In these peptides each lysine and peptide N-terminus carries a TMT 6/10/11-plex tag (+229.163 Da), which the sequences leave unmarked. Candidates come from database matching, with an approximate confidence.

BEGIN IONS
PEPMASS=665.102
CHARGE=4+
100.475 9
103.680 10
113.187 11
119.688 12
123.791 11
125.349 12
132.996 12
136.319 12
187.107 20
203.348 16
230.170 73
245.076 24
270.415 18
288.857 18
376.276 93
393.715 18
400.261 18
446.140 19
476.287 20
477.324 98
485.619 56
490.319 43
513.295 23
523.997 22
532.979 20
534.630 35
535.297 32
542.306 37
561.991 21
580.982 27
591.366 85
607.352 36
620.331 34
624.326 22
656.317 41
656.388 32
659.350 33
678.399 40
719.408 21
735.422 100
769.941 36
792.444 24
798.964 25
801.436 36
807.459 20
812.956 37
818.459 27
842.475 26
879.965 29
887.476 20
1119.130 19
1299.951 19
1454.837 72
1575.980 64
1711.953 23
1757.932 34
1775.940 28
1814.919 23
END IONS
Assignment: KPDREEIQM[Oxidation]SSM[Oxidation]GSNTK
Confidence: confident, 99%
PTMs: oxidation on M9 and oxidation on M12; Elemental formula: C101[13C]12H192N27[15N]3O38S2; Monoisotopic mass: 2656.3769 Da; Cleavages seen: 10 of 16; Source protein: Catenin delta 1 (CTNND1, A0A8C0MG83); Species: Canis lupus; Order taken from the database: K1-D3, R4-E6, I7-Q8
Marked peaks: 376.276 = y1; 477.324 = y2; 591.366 = y3; 678.399 = y4; 735.422 = y5; 400.261 = b3^2; 607.352 = b6^2; 1454.837 = b8; 485.619 = b8^3; 801.436 = b9^2; 534.630 = b9^3; 1775.940 = b11; 818.459 = y6-CH4SO; 719.408 = b8-NH3^2; 792.444 = b9-H2O^2; 1757.932 = b11-H2O; 879.965 = b11-NH3^2; 230.170 = tag ion

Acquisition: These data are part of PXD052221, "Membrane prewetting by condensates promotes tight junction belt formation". The specimen is from Canis lupus familiaris. Recorded for this sample: strain: MDCK-II. Proteolytic enzyme: trypsin. MS instrument: Orbitrap Fusion Lumos.